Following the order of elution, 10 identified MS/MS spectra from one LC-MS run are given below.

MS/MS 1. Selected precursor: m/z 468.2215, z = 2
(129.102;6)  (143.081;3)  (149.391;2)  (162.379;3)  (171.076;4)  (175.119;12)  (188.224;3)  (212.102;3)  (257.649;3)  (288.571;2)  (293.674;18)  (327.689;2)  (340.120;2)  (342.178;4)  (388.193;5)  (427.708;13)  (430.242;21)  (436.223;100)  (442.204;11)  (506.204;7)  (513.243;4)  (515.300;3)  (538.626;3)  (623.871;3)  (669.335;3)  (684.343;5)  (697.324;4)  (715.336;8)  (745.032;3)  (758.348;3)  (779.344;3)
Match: RSM(ox)DAPSR (confidence 0.90)
Precursor error: -0.7 ppm | Matched intensity: 66% | Cleavages seen: 3 of 7 | From protein: U2 snRNP-associated SURP motif-containing protein (U2SURP, O15042) | Observed mass: 934.428 Da
Identified fragments: 175.119 -> y1 | 342.178 -> y3-NH3 | 430.242 -> y4 | 436.223 -> parent-CH4SO++ | 442.204 -> b4-CH4SO | 506.204 -> b4 | 513.243 -> b5-CH4SO | 697.324 -> b7-CH4SO | 715.336 -> y7-CH4SO | 779.344 -> y7

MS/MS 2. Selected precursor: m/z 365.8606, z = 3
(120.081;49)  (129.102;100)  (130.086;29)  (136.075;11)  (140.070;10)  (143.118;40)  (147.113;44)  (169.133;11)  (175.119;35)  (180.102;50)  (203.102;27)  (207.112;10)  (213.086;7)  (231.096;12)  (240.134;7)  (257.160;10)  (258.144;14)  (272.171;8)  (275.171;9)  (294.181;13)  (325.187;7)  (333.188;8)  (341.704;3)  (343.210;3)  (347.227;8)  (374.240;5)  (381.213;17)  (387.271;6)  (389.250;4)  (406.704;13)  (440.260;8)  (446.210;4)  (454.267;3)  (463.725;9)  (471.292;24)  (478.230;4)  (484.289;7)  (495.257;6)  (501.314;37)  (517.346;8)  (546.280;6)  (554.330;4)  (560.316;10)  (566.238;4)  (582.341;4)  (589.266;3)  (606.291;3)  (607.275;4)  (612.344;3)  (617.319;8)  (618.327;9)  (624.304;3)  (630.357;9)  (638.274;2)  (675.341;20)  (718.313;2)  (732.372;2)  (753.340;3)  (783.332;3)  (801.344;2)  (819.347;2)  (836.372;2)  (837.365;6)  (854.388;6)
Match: LKTEENSFK (confidence 0.99)
Precursor error: -0.7 ppm | Matched intensity: 37% | Cleavages seen: 7 of 8 | From protein: Kinetochore protein Nuf2 (NUF2, Q9BZD4) | Observed mass: 1094.560 Da
Identified fragments: 120.081 -> imm. F | 129.102 -> y1-H2O | 130.086 -> y1-NH3 | 147.113 -> y1 | 294.181 -> y2 | 381.213 -> y3 | 454.267 -> b4-H2O | 478.230 -> y4-NH3 | 495.257 -> y4 | 606.291 -> y5-H2O | 607.275 -> y5-NH3 | 624.304 -> y5 | 753.340 -> y6 | 836.372 -> y7-H2O | 837.365 -> y7-NH3 | 854.388 -> y7

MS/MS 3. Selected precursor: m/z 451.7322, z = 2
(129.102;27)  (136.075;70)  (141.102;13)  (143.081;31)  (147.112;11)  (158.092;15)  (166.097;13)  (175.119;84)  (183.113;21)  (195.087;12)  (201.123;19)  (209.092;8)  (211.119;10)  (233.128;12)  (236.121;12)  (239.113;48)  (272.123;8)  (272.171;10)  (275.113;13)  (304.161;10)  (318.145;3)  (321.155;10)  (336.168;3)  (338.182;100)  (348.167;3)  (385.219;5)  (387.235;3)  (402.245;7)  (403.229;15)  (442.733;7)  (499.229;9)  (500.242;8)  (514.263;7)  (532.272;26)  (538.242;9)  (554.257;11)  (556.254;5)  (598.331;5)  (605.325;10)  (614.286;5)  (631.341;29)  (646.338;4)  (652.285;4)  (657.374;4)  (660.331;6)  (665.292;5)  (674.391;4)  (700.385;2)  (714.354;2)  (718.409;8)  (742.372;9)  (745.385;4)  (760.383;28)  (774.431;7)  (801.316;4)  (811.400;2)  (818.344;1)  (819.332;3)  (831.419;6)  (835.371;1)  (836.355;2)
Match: AAEVEVER (confidence 0.99)
Precursor error: -0.7 ppm | Matched intensity: 33% | Cleavages seen: 7 of 7 | From protein: Coiled-coil alpha-helical rod protein 1 (CCHCR1, Q8TD31) | Observed mass: 901.450 Da
Identified fragments: 143.081 -> b2 | 158.092 -> y1-NH3 | 175.119 -> y1 | 272.123 -> b3 | 304.161 -> y2 | 385.219 -> y3-H2O | 403.229 -> y3 | 514.263 -> y4-H2O | 532.272 -> y4 | 631.341 -> y5 | 742.372 -> y6-H2O | 760.383 -> y6 | 831.419 -> y7
Likely also present: RLDDNIR (2+, m/z 451.25): 402.245 -> y3 | 500.242 -> b4 | 614.286 -> b5 | 745.385 -> y6

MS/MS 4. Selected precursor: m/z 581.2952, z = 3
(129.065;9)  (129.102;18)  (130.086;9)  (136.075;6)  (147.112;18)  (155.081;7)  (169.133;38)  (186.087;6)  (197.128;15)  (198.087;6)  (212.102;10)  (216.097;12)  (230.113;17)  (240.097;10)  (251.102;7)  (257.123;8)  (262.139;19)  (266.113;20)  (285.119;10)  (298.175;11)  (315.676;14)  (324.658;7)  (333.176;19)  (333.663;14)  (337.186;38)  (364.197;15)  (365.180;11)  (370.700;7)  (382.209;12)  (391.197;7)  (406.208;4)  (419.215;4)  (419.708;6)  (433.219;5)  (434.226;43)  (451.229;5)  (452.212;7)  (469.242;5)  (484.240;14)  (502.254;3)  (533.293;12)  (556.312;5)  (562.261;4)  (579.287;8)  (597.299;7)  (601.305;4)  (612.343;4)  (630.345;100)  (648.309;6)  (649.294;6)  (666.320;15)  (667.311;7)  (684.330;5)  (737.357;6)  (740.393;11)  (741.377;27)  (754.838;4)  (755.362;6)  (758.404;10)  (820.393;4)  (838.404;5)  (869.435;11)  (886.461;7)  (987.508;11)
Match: QGPVSQSATQQPVTADK (confidence 0.99)
Precursor error: -0.3 ppm | Matched intensity: 78% | Cleavages seen: 14 of 16 | From protein: WW domain-containing adapter protein with coiled-coil (WAC, Q9BTA9) | Observed mass: 1740.864 Da
Identified fragments: 129.102 -> y1-H2O | 130.086 -> y1-NH3 | 147.112 -> y1 | 155.081 -> internal GP | 169.133 -> internal PV-CO | 186.087 -> b2 | 197.128 -> internal PV | 198.087 -> internal SQ-H2O | 212.102 -> internal TQ-H2O | 216.097 -> internal SQ | 230.113 -> internal TQ | 257.123 -> internal QQ | 262.139 -> y2 | 266.113 -> b3-NH3 | 298.175 -> internal PVT | 315.676 -> y6++ | 333.176 -> y3 | 364.197 -> b4-H2O | 365.180 -> b4-NH3 | 370.700 -> y7-H2O++ | 382.209 -> b4 | 434.226 -> y4 | 451.229 -> b5-H2O | 452.212 -> b5-NH3 | 469.242 -> b5 | 484.240 -> internal PVTAD | 533.293 -> y5 | 579.287 -> b6-H2O | 597.299 -> b6 | 630.345 -> y6 | 666.320 -> b7-H2O | 684.330 -> b7 | 737.357 -> b8-H2O | 740.393 -> y7-H2O | 741.377 -> y7-NH3 | 755.362 -> b8 | 758.404 -> y7 | 838.404 -> b9-H2O | 869.435 -> y8-NH3 | 886.461 -> y8 | 987.508 -> y9

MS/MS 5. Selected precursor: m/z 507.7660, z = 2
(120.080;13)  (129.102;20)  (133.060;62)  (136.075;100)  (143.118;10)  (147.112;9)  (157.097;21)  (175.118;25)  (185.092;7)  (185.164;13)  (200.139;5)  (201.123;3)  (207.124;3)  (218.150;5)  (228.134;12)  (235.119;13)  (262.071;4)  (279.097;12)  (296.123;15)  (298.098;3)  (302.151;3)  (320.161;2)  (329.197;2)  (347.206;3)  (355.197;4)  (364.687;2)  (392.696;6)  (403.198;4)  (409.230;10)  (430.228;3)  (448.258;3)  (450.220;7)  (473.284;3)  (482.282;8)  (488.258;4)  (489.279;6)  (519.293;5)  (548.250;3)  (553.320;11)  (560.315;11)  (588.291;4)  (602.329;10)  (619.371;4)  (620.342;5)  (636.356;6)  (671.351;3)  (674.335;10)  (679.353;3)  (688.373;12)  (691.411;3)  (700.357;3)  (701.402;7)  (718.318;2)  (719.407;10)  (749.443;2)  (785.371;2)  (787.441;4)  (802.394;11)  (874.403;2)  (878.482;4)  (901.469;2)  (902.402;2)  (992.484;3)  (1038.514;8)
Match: KAFTATVYN (confidence 0.99)
Precursor error: -0.7 ppm | Matched intensity: 45% | Cleavages seen: 7 of 8 | From protein: Kinetochore protein Spc25 (SPC25, Q9HBM1) | Observed mass: 1013.517 Da
Identified fragments: 120.080 -> imm. F | 133.060 -> y1 | 136.075 -> imm. Y | 200.139 -> b2 | 201.123 -> internal TV | 279.097 -> y2-NH3 | 296.123 -> y2 | 302.151 -> internal AFT-H2O | 320.161 -> internal AFT | 329.197 -> b3-H2O | 347.206 -> b3 | 448.258 -> b4 | 519.293 -> b5 | 602.329 -> b6-H2O | 620.342 -> b6 | 691.411 -> a7 | 701.402 -> b7-H2O | 719.407 -> b7

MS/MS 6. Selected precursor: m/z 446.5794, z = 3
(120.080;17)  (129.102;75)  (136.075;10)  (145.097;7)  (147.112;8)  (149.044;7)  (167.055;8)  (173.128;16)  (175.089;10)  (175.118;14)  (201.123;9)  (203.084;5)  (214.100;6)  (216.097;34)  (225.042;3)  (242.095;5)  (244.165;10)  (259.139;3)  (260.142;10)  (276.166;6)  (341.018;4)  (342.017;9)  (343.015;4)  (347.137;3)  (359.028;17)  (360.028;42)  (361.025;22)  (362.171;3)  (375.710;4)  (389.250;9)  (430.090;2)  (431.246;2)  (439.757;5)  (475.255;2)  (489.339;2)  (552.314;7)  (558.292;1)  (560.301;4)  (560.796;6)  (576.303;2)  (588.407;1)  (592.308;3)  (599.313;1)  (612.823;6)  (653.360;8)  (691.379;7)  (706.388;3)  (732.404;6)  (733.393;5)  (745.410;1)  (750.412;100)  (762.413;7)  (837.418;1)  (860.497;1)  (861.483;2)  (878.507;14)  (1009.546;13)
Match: LSQMKPTYLTR (confidence 0.99)
Precursor error: -0.7 ppm | Matched intensity: 51% | Cleavages seen: 10 of 10 | Observed mass: 1336.716 Da
Identified fragments: 136.075 -> imm. Y | 173.128 -> a2 | 175.118 -> y1 | 201.123 -> b2 | 216.097 -> internal SQ | 259.139 -> y2-NH3 | 260.142 -> internal MK | 276.166 -> y2 | 347.137 -> internal SQM | 362.171 -> internal PTY | 375.710 -> y6++ | 389.250 -> y3 | 431.246 -> y7-NH3++ | 439.757 -> y7++ | 475.255 -> internal PTYL | 552.314 -> y4 | 560.301 -> y9-H2O++ | 560.796 -> y9-NH3++ | 576.303 -> internal PTYLT | 612.823 -> y10++ | 653.360 -> y5 | 732.404 -> y6-H2O | 750.412 -> y6 | 860.497 -> y7-H2O | 861.483 -> y7-NH3 | 878.507 -> y7 | 1009.546 -> y8

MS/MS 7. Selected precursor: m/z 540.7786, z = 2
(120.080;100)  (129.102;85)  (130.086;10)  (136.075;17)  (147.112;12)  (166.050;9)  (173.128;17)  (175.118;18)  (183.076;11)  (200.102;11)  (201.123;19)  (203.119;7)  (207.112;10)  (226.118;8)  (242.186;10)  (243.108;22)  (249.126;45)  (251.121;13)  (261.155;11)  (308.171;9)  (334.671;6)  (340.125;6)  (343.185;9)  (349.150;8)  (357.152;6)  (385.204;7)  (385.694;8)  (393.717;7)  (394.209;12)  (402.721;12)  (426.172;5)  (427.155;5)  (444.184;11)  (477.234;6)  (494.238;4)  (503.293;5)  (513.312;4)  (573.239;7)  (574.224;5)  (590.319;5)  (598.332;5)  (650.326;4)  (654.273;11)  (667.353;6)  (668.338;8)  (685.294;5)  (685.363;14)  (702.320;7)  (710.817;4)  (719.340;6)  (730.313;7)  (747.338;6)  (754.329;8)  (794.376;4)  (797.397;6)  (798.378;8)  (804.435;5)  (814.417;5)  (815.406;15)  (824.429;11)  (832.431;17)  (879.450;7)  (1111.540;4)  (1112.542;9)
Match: LKNQNSFMV (confidence 0.95)
Precursor error: -0.7 ppm | Matched intensity: 35% | Cleavages seen: 4 of 8 | Observed mass: 1079.543 Da
Identified fragments: 120.080 -> imm. F | 242.186 -> b2 | 249.126 -> y2 | 334.671 -> b6-NH3++ | 343.185 -> b6++ | 349.150 -> internal NSF | 357.152 -> internal NQN | 444.184 -> internal NQNS | 598.332 -> b5 | 667.353 -> b6-H2O | 668.338 -> b6-NH3 | 685.363 -> b6 | 804.435 -> a7 | 814.417 -> b7-H2O | 815.406 -> b7-NH3 | 832.431 -> b7

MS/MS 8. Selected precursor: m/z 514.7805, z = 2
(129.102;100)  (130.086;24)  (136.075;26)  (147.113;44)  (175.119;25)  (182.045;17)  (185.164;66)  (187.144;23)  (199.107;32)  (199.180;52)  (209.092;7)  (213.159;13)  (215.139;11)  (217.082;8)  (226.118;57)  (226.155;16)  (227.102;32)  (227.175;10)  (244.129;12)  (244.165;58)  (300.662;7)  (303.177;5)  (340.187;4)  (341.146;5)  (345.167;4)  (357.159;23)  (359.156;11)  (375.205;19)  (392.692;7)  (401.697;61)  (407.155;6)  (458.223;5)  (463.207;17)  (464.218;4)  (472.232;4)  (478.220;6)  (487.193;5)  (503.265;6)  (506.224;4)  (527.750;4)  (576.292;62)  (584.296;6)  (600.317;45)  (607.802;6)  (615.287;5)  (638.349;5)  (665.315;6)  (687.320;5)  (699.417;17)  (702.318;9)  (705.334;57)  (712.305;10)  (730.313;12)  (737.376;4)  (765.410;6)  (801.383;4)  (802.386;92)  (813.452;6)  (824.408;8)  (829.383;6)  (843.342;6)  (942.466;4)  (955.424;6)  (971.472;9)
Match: LLPELC(cam)QR (confidence 0.99)
Precursor error: -1.9 ppm | Matched intensity: 32% | Cleavages seen: 6 of 7 | Observed mass: 1027.546 Da
Identified fragments: 175.119 -> y1 | 199.180 -> a2 | 227.175 -> b2 | 303.177 -> y2 | 340.187 -> internal LPE | 392.692 -> y6-H2O++ | 401.697 -> y6++ | 463.207 -> y3 | 576.292 -> y4 | 687.320 -> y5-H2O | 705.334 -> y5 | 802.386 -> y6

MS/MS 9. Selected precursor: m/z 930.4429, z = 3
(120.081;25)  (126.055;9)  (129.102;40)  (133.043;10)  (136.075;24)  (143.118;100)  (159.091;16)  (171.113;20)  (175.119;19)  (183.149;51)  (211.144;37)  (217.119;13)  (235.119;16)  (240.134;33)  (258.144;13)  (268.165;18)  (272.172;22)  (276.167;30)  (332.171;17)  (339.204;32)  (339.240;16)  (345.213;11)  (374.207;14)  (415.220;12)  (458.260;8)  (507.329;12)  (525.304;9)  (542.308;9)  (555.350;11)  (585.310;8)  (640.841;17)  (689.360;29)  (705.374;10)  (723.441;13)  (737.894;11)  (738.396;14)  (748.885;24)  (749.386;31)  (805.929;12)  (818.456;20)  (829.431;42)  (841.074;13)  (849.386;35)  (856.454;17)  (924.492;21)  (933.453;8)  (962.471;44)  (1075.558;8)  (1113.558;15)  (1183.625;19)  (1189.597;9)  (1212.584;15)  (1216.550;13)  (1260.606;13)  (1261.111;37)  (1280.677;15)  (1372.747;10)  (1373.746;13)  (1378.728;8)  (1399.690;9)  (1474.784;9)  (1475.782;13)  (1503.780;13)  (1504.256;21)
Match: LGTMVHTLAWNDTC(cam)NILC(cam)GLQDTR (confidence 0.90)
Precursor error: -0.9 ppm | Matched intensity: 27% | Cleavages seen: 9 of 23 | From protein: Intraflagellar transport protein 80 homolog (IFT80, Q9P2H3) | Observed mass: 2788.307 Da
Identified fragments: 133.043 -> imm. C(cam) | 143.118 -> a2 | 159.091 -> imm. W | 171.113 -> b2 | 175.119 -> y1 | 276.167 -> y2 | 689.360 -> y6 | 849.386 -> y7 | 924.492 -> b9 | 962.471 -> y8 | 1075.558 -> y9 | 1189.597 -> y10

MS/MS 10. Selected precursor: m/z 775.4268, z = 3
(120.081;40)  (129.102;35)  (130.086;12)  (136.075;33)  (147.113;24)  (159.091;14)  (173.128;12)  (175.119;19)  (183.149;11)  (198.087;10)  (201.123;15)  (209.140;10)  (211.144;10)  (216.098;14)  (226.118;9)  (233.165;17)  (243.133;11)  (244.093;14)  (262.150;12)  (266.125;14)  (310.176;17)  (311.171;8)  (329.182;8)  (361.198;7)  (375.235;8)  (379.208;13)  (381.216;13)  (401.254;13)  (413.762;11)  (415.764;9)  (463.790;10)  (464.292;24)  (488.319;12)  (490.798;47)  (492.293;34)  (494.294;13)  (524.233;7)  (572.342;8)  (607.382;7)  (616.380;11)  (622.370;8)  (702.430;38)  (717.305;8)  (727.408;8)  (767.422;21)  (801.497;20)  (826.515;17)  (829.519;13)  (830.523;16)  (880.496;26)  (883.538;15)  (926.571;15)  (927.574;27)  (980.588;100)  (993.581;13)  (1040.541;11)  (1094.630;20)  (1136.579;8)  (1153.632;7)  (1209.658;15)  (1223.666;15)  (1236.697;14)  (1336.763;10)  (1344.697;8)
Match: HQLLPLVADGAGGDPGPLQLLSR (confidence 0.99)
Precursor error: -2.7 ppm | Matched intensity: 40% | Cleavages seen: 14 of 22 | From protein: E3 ubiquitin-protein ligase MIB2 (MIB2, Q96AX9) | Observed mass: 2323.259 Da
Identified fragments: 175.119 -> y1 | 244.093 -> internal ADG | 262.150 -> y2 | 266.125 -> b2 | 361.198 -> b3-H2O | 375.235 -> y3 | 379.208 -> b3 | 401.254 -> b7++ | 413.762 -> y7++ | 488.319 -> y4 | 490.798 -> y9++ | 492.293 -> b4 | 616.380 -> y5 | 702.430 -> b6 | 801.497 -> b7 | 826.515 -> y7 | 883.538 -> y8 | 980.588 -> y9 | 1209.658 -> y12 | 1344.697 -> b14

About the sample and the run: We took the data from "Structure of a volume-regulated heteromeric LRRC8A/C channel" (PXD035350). The study's record names Homo sapiens and Mus musculus. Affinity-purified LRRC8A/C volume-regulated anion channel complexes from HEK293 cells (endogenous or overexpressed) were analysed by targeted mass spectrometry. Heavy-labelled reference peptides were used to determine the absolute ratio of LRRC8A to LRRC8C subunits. The proteins had been digested by trypsin. For these measurements the instrument was Orbitrap Exploris 480.